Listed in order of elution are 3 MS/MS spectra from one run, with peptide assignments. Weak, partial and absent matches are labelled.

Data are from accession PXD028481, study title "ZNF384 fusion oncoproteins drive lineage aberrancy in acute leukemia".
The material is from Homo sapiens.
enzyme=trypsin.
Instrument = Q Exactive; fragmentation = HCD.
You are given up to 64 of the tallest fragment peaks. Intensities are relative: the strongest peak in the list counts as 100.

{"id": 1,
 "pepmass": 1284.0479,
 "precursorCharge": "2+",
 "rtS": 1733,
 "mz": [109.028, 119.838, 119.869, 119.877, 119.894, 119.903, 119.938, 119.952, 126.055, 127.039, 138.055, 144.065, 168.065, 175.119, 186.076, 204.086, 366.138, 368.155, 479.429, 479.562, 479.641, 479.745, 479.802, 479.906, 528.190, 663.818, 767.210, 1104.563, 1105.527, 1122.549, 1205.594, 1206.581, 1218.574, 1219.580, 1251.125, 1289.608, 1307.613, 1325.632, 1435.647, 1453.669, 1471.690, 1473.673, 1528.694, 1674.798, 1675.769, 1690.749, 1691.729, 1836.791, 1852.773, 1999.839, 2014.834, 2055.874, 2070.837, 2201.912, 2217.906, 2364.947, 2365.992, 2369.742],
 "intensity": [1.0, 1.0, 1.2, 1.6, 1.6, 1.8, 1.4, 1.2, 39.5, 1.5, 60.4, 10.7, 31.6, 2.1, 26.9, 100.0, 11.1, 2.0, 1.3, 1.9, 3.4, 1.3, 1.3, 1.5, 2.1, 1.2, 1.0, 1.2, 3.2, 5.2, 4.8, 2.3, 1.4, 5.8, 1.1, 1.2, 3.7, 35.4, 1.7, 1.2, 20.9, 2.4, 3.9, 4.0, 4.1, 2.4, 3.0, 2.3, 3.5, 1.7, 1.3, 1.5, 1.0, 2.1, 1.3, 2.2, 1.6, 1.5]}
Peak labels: nothing assigned
Proposed sequence: no reliable match
Neutral mass: 2566.081 Da

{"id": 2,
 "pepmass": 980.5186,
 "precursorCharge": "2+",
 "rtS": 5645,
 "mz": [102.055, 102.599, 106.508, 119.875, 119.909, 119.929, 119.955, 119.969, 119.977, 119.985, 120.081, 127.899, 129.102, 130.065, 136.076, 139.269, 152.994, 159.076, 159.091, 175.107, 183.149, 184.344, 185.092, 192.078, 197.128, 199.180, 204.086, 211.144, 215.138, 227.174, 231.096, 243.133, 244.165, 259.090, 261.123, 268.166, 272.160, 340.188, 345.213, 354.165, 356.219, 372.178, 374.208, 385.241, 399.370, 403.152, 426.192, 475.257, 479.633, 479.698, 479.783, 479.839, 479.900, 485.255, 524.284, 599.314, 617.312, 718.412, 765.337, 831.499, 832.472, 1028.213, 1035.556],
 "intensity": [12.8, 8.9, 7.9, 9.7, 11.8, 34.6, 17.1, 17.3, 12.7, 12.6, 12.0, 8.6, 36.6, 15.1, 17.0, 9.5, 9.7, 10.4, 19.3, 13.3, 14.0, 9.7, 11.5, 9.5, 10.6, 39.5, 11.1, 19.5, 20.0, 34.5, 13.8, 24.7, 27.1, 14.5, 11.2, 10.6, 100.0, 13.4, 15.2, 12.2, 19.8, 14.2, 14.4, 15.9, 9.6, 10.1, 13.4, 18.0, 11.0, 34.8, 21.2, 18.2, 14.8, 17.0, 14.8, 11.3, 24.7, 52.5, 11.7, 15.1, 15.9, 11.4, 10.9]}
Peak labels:
718.412 y(6)
199.180 a(2)
129.102 y(1)-H2O
227.174 b(2)
244.165 y(2)
356.219 b(3)
159.091 imm. W
475.257 internal PYLT
485.255 b(4)
136.076 imm. Y
345.213 y(3)
831.499 y(7)
374.208 internal LPY
372.178 internal LEE
102.055 imm. E
354.165 internal LEE-H2O
Proposed sequence: LLEELEDTWLPYLTPK [90%]
Elemental formula: C93H142N18O28
Mass error: -0.7 ppm
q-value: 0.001
Protein's organism: Homo sapiens
Neutral mass: 1959.023 Da

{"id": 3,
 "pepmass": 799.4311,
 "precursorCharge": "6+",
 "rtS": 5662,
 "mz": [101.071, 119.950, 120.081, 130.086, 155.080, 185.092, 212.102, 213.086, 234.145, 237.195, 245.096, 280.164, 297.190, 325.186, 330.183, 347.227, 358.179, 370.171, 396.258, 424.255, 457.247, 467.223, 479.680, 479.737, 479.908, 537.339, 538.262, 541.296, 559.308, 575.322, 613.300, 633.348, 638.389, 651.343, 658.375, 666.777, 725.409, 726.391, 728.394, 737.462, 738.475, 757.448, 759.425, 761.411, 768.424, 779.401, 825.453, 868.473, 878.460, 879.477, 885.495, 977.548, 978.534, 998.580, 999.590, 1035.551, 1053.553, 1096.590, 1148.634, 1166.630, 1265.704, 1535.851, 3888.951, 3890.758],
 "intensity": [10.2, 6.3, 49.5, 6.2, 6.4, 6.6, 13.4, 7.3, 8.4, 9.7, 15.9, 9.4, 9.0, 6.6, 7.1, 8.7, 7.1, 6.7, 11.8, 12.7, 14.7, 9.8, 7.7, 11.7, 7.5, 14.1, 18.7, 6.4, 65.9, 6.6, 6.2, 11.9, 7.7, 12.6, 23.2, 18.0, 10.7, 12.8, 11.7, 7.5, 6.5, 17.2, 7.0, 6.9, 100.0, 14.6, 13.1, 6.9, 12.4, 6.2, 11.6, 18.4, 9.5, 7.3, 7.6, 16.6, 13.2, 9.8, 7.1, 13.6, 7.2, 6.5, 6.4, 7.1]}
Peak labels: nothing assigned
Proposed sequence: no peptide assigned
Neutral mass: 4790.543 Da